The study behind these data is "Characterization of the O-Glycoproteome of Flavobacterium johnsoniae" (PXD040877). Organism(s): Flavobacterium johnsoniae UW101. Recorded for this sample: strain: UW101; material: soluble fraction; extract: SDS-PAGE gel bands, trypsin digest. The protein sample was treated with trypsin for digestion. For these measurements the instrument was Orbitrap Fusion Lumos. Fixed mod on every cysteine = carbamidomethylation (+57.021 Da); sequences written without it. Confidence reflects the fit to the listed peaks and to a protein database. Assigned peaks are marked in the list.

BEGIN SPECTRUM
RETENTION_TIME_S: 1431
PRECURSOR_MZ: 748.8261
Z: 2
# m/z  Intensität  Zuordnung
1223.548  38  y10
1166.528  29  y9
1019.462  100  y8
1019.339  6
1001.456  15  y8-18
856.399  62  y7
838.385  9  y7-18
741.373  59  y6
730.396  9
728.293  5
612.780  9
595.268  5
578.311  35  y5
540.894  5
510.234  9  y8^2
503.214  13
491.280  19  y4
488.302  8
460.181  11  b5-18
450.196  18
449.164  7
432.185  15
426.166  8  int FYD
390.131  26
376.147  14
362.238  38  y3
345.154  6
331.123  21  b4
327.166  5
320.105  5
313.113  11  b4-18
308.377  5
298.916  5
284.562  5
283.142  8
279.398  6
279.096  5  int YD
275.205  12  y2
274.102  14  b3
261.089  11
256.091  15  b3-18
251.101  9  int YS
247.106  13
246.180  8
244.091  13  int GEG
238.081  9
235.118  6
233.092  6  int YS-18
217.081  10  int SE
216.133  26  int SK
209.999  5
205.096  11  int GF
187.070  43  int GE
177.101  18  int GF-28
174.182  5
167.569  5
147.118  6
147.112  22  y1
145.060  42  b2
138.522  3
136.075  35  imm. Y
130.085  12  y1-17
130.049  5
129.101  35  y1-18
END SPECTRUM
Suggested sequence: SGEGFYDYSESKK [99%]
Formula: C66H93N15O25; Matched intensity: 75%; Bonds covered: 11 of 12; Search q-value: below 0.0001; Organism: Flavobacterium johnsoniae